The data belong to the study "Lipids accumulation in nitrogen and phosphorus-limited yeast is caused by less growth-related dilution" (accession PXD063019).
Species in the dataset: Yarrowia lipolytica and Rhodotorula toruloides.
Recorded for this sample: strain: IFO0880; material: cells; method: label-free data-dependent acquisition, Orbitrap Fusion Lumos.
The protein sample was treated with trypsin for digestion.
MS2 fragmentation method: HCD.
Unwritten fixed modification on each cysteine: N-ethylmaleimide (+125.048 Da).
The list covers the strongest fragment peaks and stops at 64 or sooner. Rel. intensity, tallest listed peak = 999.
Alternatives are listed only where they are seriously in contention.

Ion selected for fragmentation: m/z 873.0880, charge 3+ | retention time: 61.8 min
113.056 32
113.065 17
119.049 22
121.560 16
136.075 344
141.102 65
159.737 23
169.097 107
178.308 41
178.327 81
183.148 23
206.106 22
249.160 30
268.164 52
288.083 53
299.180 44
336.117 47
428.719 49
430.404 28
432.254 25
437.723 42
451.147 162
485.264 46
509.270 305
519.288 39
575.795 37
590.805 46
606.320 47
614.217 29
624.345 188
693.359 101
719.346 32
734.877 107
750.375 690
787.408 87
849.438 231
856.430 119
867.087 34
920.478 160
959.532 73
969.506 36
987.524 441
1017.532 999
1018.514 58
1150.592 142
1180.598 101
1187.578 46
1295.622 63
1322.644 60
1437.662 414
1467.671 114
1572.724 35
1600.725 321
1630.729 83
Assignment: RAAPIDYSIYGDDYPAVGSSSSLGR
Chance of being right: 99%
Mods: none
Calculated monoisotopic mass: 2616.2456 Da
Precursor error: -1.3 ppm
Bonds covered: 16 of 24
Measured neutral mass: 2616.242 Da
Order not shown by the fragments: R1-A3, P4-D6, G11-D12, S22-R25
Peak assignments: 432.254: y4, 519.288: y5, 606.320: y6, 693.359: y7, 750.375: y8, 849.438: y9, 920.478: y10, 1017.532: y11, 509.270: y11(2+), 1180.598: y12, 590.805: y12(2+), 1295.622: y13, 1467.671: y15, 1630.729: y16, 299.180: b3, 624.345: b6, 787.408: b7, 437.723: b8(2+), 987.524: b9, 1150.592: b10, 575.795: b10(2+), 1322.644: b12, 1437.662: b13, 1600.725: b14, 856.430: b8-18, 428.719: b8-18(2+), 969.506: b9-18, 485.264: b9-18(2+), 959.532: a9, 1572.724: a14, 867.087: prec-18(3+), 141.102: int(AP-28), 169.097: int(AP), 268.164: int(PAV), 288.083: int(GDD), 336.117: int(YGD), 451.147: int(YGDD), 136.075: Y immonium